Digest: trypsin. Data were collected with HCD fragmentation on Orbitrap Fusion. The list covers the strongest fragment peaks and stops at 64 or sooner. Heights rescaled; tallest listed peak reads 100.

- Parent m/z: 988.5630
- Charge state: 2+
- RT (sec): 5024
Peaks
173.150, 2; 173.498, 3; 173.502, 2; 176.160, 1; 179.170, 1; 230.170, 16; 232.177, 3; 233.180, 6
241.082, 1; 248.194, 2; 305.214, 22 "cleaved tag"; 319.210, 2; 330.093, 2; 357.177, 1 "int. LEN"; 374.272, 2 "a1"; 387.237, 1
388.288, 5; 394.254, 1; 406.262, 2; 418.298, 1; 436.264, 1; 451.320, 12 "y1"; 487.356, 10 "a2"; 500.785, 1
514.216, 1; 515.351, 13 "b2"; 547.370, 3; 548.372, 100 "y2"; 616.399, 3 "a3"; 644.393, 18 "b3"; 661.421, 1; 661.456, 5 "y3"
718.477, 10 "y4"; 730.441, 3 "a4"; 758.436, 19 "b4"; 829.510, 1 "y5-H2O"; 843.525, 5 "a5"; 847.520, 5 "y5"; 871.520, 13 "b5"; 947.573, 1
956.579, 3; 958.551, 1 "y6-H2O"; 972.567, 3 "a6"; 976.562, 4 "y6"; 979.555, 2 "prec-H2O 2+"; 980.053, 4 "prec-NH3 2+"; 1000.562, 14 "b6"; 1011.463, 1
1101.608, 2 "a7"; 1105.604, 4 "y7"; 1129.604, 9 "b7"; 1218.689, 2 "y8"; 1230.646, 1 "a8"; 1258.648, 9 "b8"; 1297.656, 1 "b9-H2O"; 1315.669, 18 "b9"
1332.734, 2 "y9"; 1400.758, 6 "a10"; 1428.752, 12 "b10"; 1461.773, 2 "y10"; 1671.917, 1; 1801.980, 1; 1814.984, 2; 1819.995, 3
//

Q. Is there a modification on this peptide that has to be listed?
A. Yes, the peptide is modified: a TMTpro tag on the N-terminus and a TMTpro tag on K12.

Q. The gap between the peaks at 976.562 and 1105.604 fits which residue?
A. The spacing of 129.042 matches glutamate (E), whose residue mass is 129.043.

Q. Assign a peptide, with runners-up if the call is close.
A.
  [+304.2071]-PLENLEEEGLPK[+304.2071] (99%)

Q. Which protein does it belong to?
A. 26S proteasome non-ATPase regulatory subunit 6 (Psmd6, Q6PCT9), residues 2 to 13.

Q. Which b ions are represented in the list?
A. b2, b3, b4, b5, b6, b7, b8, b9 and b10.

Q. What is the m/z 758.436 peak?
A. The signal at m/z 758.436 is annotated b4: the first 4 residues (PLEN), charge 1+.

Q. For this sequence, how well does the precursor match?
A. The calculated m/z comes out at 988.5634, for an error of -0.4 ppm.